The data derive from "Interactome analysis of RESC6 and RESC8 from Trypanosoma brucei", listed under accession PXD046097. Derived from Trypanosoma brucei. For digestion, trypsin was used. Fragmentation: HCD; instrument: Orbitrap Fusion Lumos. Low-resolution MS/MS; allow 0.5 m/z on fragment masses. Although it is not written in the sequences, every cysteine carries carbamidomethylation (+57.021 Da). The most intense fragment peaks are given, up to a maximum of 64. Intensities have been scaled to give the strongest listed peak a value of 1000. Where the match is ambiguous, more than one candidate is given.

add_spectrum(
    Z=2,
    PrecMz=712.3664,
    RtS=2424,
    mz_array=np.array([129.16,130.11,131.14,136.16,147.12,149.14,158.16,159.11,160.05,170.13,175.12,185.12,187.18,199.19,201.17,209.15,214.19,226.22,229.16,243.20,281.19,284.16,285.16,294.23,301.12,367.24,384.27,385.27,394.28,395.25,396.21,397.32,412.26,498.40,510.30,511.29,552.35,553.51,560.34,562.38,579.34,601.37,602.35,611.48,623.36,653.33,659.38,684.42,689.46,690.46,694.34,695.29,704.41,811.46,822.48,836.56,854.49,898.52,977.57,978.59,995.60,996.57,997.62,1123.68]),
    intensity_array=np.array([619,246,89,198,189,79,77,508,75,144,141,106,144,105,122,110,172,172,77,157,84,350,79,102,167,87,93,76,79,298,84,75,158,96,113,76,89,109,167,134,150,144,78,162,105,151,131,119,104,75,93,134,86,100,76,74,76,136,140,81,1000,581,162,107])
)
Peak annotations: y(1) at 147.12; y(2) at 294.23; y(3) at 395.25; y(4) at 510.30; y(5) at 611.48; y(7) at 811.46; y(8) at 898.52; y(9) at 995.60; y(10) at 1123.68; y(10)^2 at 562.38; b(2) at 301.12; y(1)-18 at 129.16; y(9)-18 at 977.57; b(2)-17 at 284.16; b(3)-17 at 412.26; y(9)^2 or a(4) at 498.40; y(3) M+1 at 396.21; y(9)-18 M+1 at 978.59; y(9) M+1 at 996.57
Proposed peptide: WNKPSSLTDTFK - 0.99
Monoisotopic mass: 1422.7143 Da | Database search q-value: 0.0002 | Protein match: Trans sialidase, putative (Tb05.29K2.440, Q57VW9) | Residues: 207-218 | Species: Trypanosoma brucei | Neutral mass: 1422.718 Da | Order taken from the database: W1-N2, S6-L7